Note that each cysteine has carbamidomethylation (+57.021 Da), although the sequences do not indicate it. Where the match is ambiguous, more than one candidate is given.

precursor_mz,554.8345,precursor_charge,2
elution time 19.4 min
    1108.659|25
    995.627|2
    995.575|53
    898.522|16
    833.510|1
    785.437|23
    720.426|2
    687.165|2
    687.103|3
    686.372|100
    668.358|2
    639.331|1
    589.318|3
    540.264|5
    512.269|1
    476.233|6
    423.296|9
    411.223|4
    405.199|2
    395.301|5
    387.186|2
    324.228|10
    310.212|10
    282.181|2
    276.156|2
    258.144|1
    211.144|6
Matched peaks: 276.16 y2, 405.20 y3, 476.23 y4, 589.32 y5, 686.37 y6, 785.44 y7, 898.52 y8, 995.58 y9, 211.14 b2, 324.23 b3, 423.30 b4, 833.51 b8, 258.14 y2-H2O, 387.19 y3-H2O, 668.36 y6-H2O, 395.30 a4, 1108.66 prec, 282.18 int(PLA), 310.21 int(PLV), 411.22 int(PLAE), 540.26 int(PLAEE)
Putative peptide: LPLVPLAEEK (99%)
Modifications: none
Monoisotopic mass: 1107.6540 Da
Matched intensity: 96%
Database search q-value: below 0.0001
From protein: 4-hydroxy-tetrahydrodipicolinate synthase (dapA, B2UMF2)
Organism: Akkermansia muciniphila
Residues the ladder does not order: E9-K10

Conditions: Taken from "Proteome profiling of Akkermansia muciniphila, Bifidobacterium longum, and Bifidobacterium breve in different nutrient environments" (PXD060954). The sample was taken from Akkermansia muciniphila ATCC BAA-835. Recorded for this sample: strain: ATCC BAA-835; treatment: monoculture; medium: BHI base medium; material: cell pellet; time: 24 h. enzyme=trypsin. Measurements were performed with timsTOF Pro as the instrument.